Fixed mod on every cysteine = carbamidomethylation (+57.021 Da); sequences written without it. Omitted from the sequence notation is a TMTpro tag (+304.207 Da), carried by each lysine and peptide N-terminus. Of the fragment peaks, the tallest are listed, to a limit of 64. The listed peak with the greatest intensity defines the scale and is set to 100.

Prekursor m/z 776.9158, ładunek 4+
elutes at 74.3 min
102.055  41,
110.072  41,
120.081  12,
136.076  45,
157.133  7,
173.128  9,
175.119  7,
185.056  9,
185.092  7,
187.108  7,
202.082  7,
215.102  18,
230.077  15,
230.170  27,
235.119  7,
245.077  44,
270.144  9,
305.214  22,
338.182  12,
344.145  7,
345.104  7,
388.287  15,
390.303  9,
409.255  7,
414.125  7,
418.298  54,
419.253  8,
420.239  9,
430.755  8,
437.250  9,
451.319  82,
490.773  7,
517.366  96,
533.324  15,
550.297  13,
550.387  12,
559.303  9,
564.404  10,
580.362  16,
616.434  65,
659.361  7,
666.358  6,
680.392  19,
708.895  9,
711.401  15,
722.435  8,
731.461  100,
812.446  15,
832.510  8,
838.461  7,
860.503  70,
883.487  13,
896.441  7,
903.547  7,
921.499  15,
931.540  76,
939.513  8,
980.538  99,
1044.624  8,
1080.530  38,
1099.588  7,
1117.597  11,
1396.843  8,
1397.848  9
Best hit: LVVDEAINDDNSVVSLHPATMEK, 0.99
PTMs: only the fixed ones
Elemental formula: C122[13C]14H224N30[15N]4O45S
Monoisotopic mass: 3103.6357 Da
Precursor error: -0.5 ppm
Share of listed intensity explained: 76%
Peak identities:
102.055  41 [imm. E],
110.072  41 [imm. H],
120.081  12 [?],
136.076  45 [?],
157.133  7 [?],
173.128  9 [?],
175.119  7 [?],
185.056  9 [?],
185.092  7 [?],
187.108  7 [internal SV],
202.082  7 [internal NS],
215.102  18 [internal VD],
230.077  15 [internal ND],
230.170  27 [?],
235.119  7 [internal HP],
245.077  44 [internal DE],
270.144  9 [internal PAT],
305.214  22 [tag ion],
338.182  12 [internal SLH],
344.145  7 [internal VDE],
345.104  7 [internal NDD],
388.287  15 [?],
390.303  9 [a1],
409.255  7 [?],
414.125  7 [?],
418.298  54 [b1],
419.253  8 [?],
420.239  9 [?],
430.755  8 [?],
437.250  9 [internal VSLH],
451.319  82 [y1],
490.773  7 [y6 2+],
517.366  96 [b2],
533.324  15 [?],
550.297  13 [y7-H2O 2+],
550.387  12 [?],
559.303  9 [y7 2+],
564.404  10 [?],
580.362  16 [y2],
616.434  65 [b3],
659.361  7 [y9 2+],
666.358  6 [?],
680.392  19 [?],
708.895  9 [y10 2+],
711.401  15 [y3],
722.435  8 [?],
731.461  100 [b4],
812.446  15 [y4],
832.510  8 [a5],
838.461  7 [?],
860.503  70 [b5],
883.487  13 [y5],
896.441  7 [?],
903.547  7 [a6],
921.499  15 [?],
931.540  76 [b6],
939.513  8 [?],
980.538  99 [y6],
1044.624  8 [b7],
1080.530  38 [?],
1099.588  7 [y7-H2O],
1117.597  11 [y7],
1396.843  8 [?],
1397.848  9 [?]

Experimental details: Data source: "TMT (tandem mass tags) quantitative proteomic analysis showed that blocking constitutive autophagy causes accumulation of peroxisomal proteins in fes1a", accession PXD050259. Material from Arabidopsis thaliana was analysed. The sample: material: seedlings; medium: MS solid medium. Digest: trypsin. Fragmentation by HCD; spectra measured on Q Exactive HF.